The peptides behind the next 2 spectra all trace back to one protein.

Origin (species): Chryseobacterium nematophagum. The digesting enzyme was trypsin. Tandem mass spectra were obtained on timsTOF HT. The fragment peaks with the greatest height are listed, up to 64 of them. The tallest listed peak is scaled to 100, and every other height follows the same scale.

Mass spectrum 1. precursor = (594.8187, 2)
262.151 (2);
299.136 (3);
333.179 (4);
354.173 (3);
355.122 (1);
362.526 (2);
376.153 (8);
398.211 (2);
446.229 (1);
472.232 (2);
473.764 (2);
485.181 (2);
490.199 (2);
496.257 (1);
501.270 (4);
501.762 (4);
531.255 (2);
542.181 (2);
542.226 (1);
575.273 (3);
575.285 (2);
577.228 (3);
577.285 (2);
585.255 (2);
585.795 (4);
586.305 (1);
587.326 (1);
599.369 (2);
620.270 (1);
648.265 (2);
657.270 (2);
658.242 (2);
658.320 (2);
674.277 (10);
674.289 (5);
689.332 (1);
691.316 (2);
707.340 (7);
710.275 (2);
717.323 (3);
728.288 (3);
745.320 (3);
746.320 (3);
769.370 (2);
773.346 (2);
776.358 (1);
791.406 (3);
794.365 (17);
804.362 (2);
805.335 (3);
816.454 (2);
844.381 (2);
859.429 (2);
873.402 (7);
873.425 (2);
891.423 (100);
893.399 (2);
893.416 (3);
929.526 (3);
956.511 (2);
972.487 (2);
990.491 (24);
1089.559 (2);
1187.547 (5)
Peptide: VVVPSNPYDAK (confidence 0.99)
Interpreted peaks: 299.14 internal-PSN, 333.18 y3, 354.17 y6^2, 376.15 internal-PYD, 575.29 y5-18, 586.31 precursor-17^2, 674.28 internal-PSNPYD, 689.33 y6-18, 707.34 y6, 776.36 y7-18, 794.37 y7, 873.40 y8-18, 891.42 y8, 972.49 y9-18, 990.49 y9, 1089.56 y10

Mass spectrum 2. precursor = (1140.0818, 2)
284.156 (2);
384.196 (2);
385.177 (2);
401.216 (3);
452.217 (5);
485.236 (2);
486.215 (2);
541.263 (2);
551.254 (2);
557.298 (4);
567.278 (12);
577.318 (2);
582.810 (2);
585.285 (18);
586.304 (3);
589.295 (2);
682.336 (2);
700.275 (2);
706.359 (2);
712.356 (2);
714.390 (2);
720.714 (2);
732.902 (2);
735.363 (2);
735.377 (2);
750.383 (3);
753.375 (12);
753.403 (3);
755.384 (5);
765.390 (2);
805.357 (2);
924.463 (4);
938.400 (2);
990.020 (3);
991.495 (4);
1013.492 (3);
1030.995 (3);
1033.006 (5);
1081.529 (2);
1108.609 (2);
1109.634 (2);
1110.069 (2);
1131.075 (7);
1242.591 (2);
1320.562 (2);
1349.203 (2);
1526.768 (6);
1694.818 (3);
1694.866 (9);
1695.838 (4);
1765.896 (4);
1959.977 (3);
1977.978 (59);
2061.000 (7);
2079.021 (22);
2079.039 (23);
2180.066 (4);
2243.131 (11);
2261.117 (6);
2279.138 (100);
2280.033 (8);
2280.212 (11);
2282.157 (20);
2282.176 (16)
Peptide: VTTPDAPAPYSAALFAEWFPK (confidence 0.99)
Interpreted peaks: 284.16 b3-18, 452.22 internal-PDAPA, 567.28 b6-18, 577.32 y4, 585.29 b6, 682.34 b7, 706.36 y5, 735.36 b8-18, 753.38 b8, 755.38 y13-17^2, 924.46 y7, 1013.49 b10, 1031.00 y19-18^2, 1081.53 y20-18^2, 1131.08 precursor-18^2, 1242.59 b13, 1526.77 y13, 1694.87 y15, 1765.90 y16, 1959.98 y18-18, 1977.98 y18, 2061.00 y19-18, 2079.02 y19, 2180.07 y20, 2279.14 precursor

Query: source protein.
Pyruvate dehydrogenase complex E1 component subunit beta (D1631_06545, A0A3M7THD6).

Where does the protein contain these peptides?
VVVPSNPYDAK (145-155), VTTPDAPAPYSAALFAEWFPK (291-311).

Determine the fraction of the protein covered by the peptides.
10% of the protein: 32 of 326 residues.